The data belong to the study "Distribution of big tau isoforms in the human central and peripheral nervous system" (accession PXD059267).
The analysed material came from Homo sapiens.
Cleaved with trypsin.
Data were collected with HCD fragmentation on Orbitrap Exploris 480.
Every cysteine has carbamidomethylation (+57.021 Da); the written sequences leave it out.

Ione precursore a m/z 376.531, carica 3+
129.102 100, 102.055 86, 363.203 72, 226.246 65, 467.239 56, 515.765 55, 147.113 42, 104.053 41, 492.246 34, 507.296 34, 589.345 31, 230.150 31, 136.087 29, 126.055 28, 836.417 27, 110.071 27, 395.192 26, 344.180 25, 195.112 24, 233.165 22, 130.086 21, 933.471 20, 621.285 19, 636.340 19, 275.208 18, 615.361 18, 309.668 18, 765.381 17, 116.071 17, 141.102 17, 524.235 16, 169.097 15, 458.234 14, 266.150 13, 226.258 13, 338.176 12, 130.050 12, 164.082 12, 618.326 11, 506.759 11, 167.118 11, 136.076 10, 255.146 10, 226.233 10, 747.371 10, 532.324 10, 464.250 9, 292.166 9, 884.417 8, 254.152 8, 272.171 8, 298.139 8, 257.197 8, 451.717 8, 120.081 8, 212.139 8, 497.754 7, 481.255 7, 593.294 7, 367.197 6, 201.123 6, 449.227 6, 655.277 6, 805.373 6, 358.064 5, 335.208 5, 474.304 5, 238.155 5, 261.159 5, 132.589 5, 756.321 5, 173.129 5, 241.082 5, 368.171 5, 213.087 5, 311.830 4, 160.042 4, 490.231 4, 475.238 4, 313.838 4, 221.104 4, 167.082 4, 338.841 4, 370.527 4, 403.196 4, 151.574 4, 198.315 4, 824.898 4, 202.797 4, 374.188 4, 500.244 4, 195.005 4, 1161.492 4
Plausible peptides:
1. PPPAEEMTKK (secure, 99%)
Modifications: none
Theoretical neutral mass: 1126.5692 Da
Share of listed intensity explained: 66%
Observed mass: 1126.571 Da
Specificity: one end was not made by the enzyme
Order taken from the database: M7-T8
Matched peaks: {"102.06": "E immonium", "104.05": "M immonium", "129.10": "y1-H2O+", "130.09": "y1-NH3+", "141.10": "int(PA-CO)", "147.11": "y1+", "167.12": "a2+", "169.10": "int(PA)", "195.11": "b2+", "212.14": "int(TK-H2O)", "230.15": "int(TK)", "254.15": "y4++", "257.20": "y2-H2O+", "266.15": "int(PPA)", "275.21": "y2+", "292.17": "b3+", "298.14": "int(PAE)", "309.67": "y5-H2O++", "311.83": "y8+++", "335.21": "a4+", "344.18": "y9+++", "363.20": "b4+", "370.53": "parent-H2O+++", "374.19": "y6-H2O++", "395.19": "int(PPAE)", "458.23": "y8-H2O++", "464.25": "a5+", "467.24": "y8++", "490.23": "int(EMTK)", "492.25": "b5+", "506.76": "y9-H2O++", "507.30": "y4+", "515.77": "y9++", "524.24": "int(PPAEE)", "593.29": "a6+", "618.33": "y5-H2O+", "621.29": "b6+", "636.34": "y5+", "655.28": "int(PPAEEM)", "747.37": "y6-H2O+", "765.38": "y6+", "836.42": "y7+", "933.47": "y8+"}